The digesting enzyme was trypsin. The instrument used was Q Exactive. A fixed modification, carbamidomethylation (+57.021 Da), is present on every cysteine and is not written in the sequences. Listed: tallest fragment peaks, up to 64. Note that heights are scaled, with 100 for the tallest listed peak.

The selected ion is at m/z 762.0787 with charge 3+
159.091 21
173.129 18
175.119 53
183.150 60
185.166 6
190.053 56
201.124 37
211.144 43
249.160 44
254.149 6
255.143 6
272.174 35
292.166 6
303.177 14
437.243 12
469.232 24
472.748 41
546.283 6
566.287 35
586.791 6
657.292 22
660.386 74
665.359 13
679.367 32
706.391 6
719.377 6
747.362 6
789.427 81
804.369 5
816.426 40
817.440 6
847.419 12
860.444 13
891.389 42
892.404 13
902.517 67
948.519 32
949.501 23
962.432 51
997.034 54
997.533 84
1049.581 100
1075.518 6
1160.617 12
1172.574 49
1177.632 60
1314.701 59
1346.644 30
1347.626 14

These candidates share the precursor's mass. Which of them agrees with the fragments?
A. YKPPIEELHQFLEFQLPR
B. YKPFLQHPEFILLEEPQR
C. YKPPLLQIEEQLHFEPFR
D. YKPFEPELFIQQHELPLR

A.

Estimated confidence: very strong, 99%
Labelled peaks: {"175.119": "y1", "183.150": "int PI-CO", "211.144": "int PI", "255.143": "y2-NH3", "272.174": "y2", "292.166": "b2", "437.243": "int PPIE", "469.232": "int PIEE", "566.287": "int PPIEE", "660.386": "y5", "679.367": "int PPIEEL", "719.377": "int PIEELH", "789.427": "y6", "902.517": "y7", "948.519": "y15²⁺", "997.034": "y16²⁺", "997.533": "y16²⁺ iso1", "1049.581": "y8", "1160.617": "y9-NH3", "1177.632": "y9", "1314.701": "y10"}